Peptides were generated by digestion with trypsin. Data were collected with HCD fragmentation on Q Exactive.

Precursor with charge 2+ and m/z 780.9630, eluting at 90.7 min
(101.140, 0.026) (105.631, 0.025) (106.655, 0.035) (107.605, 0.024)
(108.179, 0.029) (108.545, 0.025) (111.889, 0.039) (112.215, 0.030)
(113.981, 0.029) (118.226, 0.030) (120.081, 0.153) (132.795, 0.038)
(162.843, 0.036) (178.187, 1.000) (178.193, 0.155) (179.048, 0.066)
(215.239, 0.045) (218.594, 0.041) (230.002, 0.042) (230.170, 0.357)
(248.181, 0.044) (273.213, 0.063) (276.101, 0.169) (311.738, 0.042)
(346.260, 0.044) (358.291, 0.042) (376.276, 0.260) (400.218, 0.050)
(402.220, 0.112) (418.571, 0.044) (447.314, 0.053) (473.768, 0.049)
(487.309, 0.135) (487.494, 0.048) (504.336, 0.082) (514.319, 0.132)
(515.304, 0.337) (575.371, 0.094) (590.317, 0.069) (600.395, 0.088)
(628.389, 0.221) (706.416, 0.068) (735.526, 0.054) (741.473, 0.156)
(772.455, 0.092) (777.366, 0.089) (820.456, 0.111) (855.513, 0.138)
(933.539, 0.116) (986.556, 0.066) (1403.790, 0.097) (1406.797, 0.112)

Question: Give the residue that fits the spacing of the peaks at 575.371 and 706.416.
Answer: Gap of 131.045 observed, consistent with residue mass 131.040 for methionine (M).

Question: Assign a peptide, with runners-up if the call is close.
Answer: [TMT6plex]-DGLILNMAGAK[TMT6plex]
Probability: 0.99

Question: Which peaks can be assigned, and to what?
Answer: {"376.276": "y1", "447.314": "y2", "504.336": "y3", "575.371": "y4", "706.416": "y5", "820.456": "y6", "933.539": "y7", "402.220": "b2", "515.304": "b3", "628.389": "b4", "741.473": "b5", "855.513": "b6", "986.556": "b7", "487.309": "a3", "600.395": "a4", "772.455": "parent-NH3++", "230.170": "intact tag"}

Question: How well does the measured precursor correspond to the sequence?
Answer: Theoretical m/z = 780.9628, thus error = +0.2 ppm.

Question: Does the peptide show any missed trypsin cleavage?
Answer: Count: 0.